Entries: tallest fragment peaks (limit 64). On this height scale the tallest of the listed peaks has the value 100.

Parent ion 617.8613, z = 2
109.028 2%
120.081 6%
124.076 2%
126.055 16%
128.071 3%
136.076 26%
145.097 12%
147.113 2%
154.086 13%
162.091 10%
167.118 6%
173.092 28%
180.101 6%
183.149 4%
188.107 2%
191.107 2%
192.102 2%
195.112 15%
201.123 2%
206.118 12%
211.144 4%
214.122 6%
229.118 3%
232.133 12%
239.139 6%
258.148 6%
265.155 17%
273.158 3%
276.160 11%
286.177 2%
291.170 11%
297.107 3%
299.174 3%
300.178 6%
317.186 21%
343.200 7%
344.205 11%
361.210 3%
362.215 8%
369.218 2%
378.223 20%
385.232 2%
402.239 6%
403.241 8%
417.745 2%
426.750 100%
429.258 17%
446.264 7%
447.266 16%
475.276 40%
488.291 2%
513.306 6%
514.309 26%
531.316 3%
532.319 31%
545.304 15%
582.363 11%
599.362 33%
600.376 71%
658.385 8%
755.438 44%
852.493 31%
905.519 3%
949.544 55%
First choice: TAIPPPLTATPR (99%)
Formula: C56H95N15O16 | Theoretical neutral mass: 1233.7081 Da | Explained intensity: 44% | Backbone bonds with an ion: 6 of 11 | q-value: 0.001 | Protein: Thioredoxin, putative (AFUA_2G14960, Q4X024)
Labelled peaks: {"545.304": "y5", "658.385": "y6", "755.438": "y7", "378.223": "y7 2+", "852.493": "y8", "426.750": "y8 2+", "949.544": "y9", "475.276": "y9 2+", "173.092": "b2", "286.177": "b3", "369.218": "y7-H2O 2+", "417.745": "y8-H2O 2+", "145.097": "a2", "167.118": "internal PP-CO", "183.149": "internal IP-CO", "195.112": "internal PP", "211.144": "internal IP"}

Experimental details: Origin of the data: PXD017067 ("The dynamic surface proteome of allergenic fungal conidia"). Protease used: trypsin. The mass spectrometer used for acquisition was Q Exactive.